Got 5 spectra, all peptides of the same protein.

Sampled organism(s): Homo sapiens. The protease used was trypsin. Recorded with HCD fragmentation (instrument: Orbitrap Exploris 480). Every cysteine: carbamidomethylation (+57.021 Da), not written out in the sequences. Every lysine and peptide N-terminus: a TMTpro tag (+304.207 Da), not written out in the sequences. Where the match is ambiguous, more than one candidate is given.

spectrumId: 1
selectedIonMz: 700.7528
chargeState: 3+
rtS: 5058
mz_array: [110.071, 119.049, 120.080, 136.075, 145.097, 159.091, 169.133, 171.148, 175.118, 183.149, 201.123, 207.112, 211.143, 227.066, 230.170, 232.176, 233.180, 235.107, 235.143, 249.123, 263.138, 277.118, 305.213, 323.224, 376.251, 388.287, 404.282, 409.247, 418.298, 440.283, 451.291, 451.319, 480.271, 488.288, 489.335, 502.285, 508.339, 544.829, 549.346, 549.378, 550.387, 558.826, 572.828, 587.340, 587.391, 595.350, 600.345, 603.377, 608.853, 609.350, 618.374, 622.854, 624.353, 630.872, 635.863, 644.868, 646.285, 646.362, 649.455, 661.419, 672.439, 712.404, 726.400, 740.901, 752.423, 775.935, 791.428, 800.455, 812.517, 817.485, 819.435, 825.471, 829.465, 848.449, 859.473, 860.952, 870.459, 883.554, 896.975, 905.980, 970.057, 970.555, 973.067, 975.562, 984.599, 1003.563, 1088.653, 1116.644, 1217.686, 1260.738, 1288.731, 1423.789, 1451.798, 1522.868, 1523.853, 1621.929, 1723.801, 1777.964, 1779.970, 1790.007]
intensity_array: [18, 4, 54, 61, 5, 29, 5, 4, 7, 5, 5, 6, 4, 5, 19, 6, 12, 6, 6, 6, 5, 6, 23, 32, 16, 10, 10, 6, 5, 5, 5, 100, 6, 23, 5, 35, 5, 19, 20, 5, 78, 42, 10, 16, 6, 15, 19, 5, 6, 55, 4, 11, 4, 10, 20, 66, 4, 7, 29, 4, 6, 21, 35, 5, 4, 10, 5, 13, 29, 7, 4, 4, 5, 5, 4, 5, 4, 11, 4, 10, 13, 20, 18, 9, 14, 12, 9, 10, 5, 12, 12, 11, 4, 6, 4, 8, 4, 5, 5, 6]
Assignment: RAPSTWLTAYVVK, 99%
Marked peaks: imm(Y) 136.075, imm(W) 159.091, int AY-CO 207.112, int AY 235.107, int YV-CO 235.143, int YV 263.138, cleaved tag 305.213, b5^2+ 409.247, y1 451.319, b6^2+ 502.285, y7^2+ 549.346, y2 550.387, b7^2+ 558.826, b8-H2O^2+ 600.345, b8^2+ 609.350, b9-H2O^2+ 635.863, b9^2+ 644.868, y3 649.455, b10^2+ 726.400, b11^2+ 775.935, b5-NH3 800.455, y4 812.517, b5 817.485, b12^2+ 825.471, y5 883.554, a6 975.562, y6 984.599, b6 1003.563, a7 1088.653, b7 1116.644, b8 1217.686, a9 1260.738, b9 1288.731, a10 1423.789, b10 1451.798, y12-H2O 1621.929

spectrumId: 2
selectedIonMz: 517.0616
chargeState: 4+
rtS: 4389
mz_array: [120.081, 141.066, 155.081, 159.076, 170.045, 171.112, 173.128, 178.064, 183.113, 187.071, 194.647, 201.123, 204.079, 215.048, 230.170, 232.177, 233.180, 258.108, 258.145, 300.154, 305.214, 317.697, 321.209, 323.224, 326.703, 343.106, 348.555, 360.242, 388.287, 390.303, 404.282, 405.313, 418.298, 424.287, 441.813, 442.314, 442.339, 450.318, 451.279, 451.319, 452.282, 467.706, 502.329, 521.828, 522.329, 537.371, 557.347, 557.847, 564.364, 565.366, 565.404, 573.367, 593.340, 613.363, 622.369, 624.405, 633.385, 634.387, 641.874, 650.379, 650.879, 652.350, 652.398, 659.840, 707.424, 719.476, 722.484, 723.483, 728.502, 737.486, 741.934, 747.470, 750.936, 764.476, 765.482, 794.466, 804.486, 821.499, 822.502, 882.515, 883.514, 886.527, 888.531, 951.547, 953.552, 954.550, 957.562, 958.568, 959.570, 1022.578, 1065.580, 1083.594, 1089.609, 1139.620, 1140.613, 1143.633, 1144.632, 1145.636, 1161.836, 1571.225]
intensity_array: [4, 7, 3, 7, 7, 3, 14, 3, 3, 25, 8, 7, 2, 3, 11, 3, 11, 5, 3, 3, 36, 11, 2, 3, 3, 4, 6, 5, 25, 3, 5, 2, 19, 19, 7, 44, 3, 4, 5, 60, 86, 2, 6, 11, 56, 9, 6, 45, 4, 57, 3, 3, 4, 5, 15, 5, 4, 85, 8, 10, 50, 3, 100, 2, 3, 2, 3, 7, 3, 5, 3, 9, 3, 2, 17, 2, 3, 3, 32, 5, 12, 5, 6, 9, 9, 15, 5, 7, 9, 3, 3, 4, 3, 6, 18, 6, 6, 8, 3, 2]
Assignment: FISLGEACKK, 99%
Marked peaks: imm(F) 120.081, int GE-CO 159.076, int LG 171.112, int IS-CO 173.128, int IS-H2O 183.113, int GE 187.071, int IS 201.123, int GEA 258.108, int SLG 258.145, int LGE 300.154, cleaved tag 305.214, y3^3+ 348.555, a1 424.287, y2^2+ 442.314, y1 451.319, b1 452.282, y3^2+ 522.329, a2 537.371, y4^2+ 557.847, b2 565.366, int CK 593.340, y5-H2O^2+ 613.363, y5^2+ 622.369, a3 624.405, b3-H2O 634.387, y6-H2O^2+ 641.874, y6^2+ 650.879, b3 652.398, y7^2+ 707.424, a4 737.486, y8-H2O^2+ 741.934, b4-H2O 747.470, y8^2+ 750.936, b4 765.482, b5-H2O 804.486, b5 822.502, b6 951.547, b7 1022.578

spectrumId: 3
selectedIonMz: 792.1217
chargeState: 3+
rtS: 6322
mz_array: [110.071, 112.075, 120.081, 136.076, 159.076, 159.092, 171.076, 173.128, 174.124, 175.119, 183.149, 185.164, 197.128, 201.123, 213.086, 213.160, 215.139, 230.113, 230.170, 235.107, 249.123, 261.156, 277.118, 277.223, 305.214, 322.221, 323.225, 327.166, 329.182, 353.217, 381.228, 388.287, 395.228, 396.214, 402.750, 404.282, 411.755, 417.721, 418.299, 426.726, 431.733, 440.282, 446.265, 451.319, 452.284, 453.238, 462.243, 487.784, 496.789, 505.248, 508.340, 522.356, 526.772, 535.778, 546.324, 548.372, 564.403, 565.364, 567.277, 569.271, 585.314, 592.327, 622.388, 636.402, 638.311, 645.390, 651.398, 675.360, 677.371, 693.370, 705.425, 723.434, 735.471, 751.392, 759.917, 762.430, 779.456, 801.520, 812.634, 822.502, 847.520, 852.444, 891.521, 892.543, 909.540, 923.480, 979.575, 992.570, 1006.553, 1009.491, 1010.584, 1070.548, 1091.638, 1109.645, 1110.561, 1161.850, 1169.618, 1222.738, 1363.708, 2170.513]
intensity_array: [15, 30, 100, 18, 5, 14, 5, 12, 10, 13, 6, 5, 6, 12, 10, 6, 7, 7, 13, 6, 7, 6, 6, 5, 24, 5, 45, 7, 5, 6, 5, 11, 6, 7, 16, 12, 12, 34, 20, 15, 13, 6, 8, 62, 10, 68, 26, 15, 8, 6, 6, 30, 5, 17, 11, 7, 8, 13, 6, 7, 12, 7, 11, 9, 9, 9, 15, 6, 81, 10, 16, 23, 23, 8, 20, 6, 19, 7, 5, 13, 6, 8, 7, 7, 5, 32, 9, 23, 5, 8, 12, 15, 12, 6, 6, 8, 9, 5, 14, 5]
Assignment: DM(ox)ALTAFVLISLQEAK, 99%
Marked peaks: imm(F) 120.081, cleaved tag 305.214, int SLQ 329.182, y4-H2O^2+ 381.228, y1 451.319, y2 522.356, b2 567.277, b3 638.311, y3 651.398, b4 751.392, y4-NH3 762.430, y4 779.456, b5 852.444, y5 892.543, b6 923.480, y6 979.575, b7-CH4SO 1006.553, b7 1070.548, b8 1169.618

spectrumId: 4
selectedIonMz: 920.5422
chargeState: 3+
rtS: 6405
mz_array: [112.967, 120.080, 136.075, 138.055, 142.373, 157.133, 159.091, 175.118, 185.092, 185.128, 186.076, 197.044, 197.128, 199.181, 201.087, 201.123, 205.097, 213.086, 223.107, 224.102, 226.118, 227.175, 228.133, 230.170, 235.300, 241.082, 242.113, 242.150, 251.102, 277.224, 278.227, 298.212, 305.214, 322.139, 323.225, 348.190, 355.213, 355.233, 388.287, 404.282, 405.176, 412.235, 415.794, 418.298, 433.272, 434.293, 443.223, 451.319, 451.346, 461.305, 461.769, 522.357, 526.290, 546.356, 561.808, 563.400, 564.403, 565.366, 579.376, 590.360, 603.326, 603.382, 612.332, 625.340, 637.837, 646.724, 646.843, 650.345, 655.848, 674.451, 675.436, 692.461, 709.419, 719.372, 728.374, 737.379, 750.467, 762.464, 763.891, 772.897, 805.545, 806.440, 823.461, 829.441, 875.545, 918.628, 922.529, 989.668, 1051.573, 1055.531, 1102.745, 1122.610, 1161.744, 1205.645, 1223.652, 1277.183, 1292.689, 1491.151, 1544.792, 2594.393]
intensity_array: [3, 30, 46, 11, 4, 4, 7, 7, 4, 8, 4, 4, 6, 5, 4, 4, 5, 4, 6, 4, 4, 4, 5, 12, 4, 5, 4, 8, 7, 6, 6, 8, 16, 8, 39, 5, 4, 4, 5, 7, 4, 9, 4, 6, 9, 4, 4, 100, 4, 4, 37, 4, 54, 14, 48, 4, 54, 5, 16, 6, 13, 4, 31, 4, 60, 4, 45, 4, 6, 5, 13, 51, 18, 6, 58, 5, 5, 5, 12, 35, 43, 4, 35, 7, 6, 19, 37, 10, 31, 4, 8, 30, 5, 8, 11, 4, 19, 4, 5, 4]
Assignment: QLYNVEATSYALLALLQLK, 99%
Marked peaks: imm(Y) 136.075, int AL-CO 157.133, int AL 185.128, int LL-CO 199.181, int EA 201.087, int SY-CO 223.107, int LL 227.175, int LQ 242.150, int SY 251.102, int ALL 298.212, cleaved tag 305.214, int SYA 322.139, int YAL 348.190, int LLQ 355.233, b1 433.272, y1-NH3 434.293, y1 451.319, b2 546.356, y2 564.403, y3-H2O 674.451, y3-NH3 675.436, y3 692.461, b3 709.419, y4 805.545, b4-NH3 806.440, b4 823.461, y5 918.628, b5 922.529, y6 989.668, b6 1051.573, y7 1102.745, b7 1122.610, b8-H2O 1205.645, b8 1223.652, b9-H2O 1292.689, b11 1544.792

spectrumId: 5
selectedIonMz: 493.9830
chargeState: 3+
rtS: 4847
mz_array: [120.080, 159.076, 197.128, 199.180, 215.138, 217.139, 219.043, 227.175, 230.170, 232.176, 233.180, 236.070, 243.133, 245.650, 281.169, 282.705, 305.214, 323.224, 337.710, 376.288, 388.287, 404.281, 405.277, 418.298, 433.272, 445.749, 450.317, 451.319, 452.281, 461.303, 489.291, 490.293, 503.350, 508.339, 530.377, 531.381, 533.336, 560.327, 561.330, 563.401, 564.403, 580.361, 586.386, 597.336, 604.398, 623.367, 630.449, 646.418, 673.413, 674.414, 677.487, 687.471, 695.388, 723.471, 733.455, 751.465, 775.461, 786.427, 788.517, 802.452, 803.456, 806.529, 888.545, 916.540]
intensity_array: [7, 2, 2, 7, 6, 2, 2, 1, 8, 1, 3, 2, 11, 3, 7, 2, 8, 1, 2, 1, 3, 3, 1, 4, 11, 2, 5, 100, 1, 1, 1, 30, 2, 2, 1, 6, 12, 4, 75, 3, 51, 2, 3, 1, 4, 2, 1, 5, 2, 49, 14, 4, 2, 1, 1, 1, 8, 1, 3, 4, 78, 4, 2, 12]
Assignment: QGALELIK, 99%
Marked peaks: int LI-CO 199.180, int LE-CO 215.138, int LI 227.175, int LE 243.133, y2^2+ 282.705, cleaved tag 305.214, a1 405.277, b1 433.272, y1 451.319, b2 490.293, a3 533.336, b3 561.330, y2 564.403, a4 646.418, b4 674.414, y3 677.487, a5 775.461, b5-NH3 786.427, y4-H2O 788.517, b5 803.456, y4 806.529, a6 888.545, b6 916.540

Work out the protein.
Complement C3 (C3, P01024).